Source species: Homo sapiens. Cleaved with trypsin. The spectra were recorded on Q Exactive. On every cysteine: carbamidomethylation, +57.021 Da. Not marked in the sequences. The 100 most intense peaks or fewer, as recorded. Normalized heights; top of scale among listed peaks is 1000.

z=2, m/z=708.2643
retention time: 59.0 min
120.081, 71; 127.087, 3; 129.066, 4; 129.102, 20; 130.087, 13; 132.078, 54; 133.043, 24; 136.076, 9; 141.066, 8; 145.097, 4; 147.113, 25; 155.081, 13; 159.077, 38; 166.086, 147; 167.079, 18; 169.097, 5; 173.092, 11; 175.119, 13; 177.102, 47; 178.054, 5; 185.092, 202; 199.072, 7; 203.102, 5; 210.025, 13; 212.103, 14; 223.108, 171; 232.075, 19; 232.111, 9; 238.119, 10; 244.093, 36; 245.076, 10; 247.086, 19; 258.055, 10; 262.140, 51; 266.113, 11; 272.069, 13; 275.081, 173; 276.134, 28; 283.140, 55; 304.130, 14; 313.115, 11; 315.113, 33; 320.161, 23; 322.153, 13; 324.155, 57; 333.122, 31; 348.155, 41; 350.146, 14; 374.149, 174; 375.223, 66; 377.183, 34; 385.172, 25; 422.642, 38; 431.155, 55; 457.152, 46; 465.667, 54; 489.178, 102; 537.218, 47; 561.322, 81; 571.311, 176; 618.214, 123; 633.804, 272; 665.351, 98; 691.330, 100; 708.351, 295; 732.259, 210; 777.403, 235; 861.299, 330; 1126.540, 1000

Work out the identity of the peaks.
166.086: y1 +F
223.108: y2 +G
324.155: y3 +T
275.081: b2 +NC
374.149: b3 +V
489.178: b4 +D
618.214: b5 +E
732.259: b6 +N
861.299: b7 +E
377.183: y4-H2O
258.055: b2-NH3
247.086: a2
315.113: int. CAT-H2O
333.122: int. CAT
120.081: imm. F
133.043: imm. C(cam)

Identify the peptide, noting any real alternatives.
NCVDENECATGF (confidence 99%)